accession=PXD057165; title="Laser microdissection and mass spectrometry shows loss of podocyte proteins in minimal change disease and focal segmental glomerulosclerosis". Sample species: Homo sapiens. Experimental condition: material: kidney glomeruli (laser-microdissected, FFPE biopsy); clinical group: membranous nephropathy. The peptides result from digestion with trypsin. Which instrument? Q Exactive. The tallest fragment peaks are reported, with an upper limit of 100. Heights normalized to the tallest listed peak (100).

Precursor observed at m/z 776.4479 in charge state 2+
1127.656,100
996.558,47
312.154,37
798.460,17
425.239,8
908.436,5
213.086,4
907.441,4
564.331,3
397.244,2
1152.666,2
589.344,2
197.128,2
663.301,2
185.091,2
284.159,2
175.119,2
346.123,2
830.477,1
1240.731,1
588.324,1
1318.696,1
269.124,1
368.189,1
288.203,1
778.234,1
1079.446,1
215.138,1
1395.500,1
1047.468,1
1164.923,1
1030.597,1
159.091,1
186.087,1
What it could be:
#1 DPVIPSIQLFPGLR - 99%
PTMs: none
Theoretical neutral mass: 1550.8821 Da
Explained intensity: 65%
Bond coverage: 8 of 13
Source protein: Transforming growth factor beta receptor type 3 (TGFBR3, Q03167)
Position in protein: 426-439
Organism: Homo sapiens
Explained peaks: 1127.66 = y10, 312.15 = b3, 425.24 = b4, 213.09 = b2, 564.33 = y10^2, 397.24 = a4, 589.34 = y5, 197.13 = internal-PV, 185.09 = a2, 284.16 = a3, 175.12 = y1, 830.48 = y7, 1240.73 = y11, 288.20 = y2, 1030.60 = y9